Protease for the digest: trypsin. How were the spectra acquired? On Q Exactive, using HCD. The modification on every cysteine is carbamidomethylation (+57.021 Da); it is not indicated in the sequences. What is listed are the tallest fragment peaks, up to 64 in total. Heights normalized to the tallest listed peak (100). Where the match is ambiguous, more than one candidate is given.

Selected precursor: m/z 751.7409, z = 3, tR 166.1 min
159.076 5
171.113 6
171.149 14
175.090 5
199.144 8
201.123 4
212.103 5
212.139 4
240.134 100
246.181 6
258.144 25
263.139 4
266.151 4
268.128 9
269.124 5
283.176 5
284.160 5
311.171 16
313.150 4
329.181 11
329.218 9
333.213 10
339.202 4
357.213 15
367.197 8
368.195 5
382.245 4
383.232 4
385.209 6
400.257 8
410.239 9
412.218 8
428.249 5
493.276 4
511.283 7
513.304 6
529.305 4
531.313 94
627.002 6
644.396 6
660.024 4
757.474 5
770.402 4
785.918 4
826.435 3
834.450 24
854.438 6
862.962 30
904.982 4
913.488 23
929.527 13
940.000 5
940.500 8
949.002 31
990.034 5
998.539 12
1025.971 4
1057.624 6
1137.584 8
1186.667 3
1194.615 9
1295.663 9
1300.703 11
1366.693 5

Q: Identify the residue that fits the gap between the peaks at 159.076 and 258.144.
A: The two peaks differ by 99.068; this matches valine (V), residue mass 99.068.

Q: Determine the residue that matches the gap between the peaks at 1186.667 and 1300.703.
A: For a gap of 114.036, the match is asparagine (N), with residue mass 114.043.

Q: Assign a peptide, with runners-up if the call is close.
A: GTVVATGPGNVNEKGDLIPTSVK 0.99

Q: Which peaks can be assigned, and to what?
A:
y2 +VK: 246.181
y3 +S: 333.213
y5 +PT: 531.313
y6 +I: 644.396
y7 +L: 757.474
y9 +GD: 929.527
y10 +K: 1057.624
y11 +E: 1186.667
y12 +N: 1300.703
y15++ +GNV: 785.918
y16++ +P: 834.450
y17++ +G: 862.962
y18++ +T: 913.488
y19++ +A: 949.002
y20++ +V: 998.539
b2 +GT: 159.076
b3 +V: 258.144
b4 +V: 357.213
b5 +A: 428.249
b10: 854.438
y5-H2O: 513.304
y19-H2O++: 940.000
b3-H2O: 240.134
b4-H2O: 339.202
b5-H2O: 410.239
b6-H2O: 511.283
a4: 329.218
a5: 400.257
a10: 826.435
int VA: 171.113
int VV-CO: 171.149
int VV: 199.144
int TV: 201.123
int GPG: 212.103
int PGN: 269.124
int TGPG: 313.150
int VATG: 329.181
int PGNV: 368.195
int PTSV: 385.209
y19-H2O++ 13C: 940.500

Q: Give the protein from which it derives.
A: 10 kDa heat shock protein, mitochondrial (TRIADDRAFT_37293, B3RR12, Trichoplax adhaerens), residues 42 to 64.

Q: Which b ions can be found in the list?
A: b2, b3, b4, b5 and b10.

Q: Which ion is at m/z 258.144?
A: The ion b3 accounts for m/z 258.144: the first 3 residues (GTV), charge 1+.

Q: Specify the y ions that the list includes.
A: y2, y3, y5, y6, y7, y9, y10, y11, y12, y15, y16, y17, y18, y19 and y20.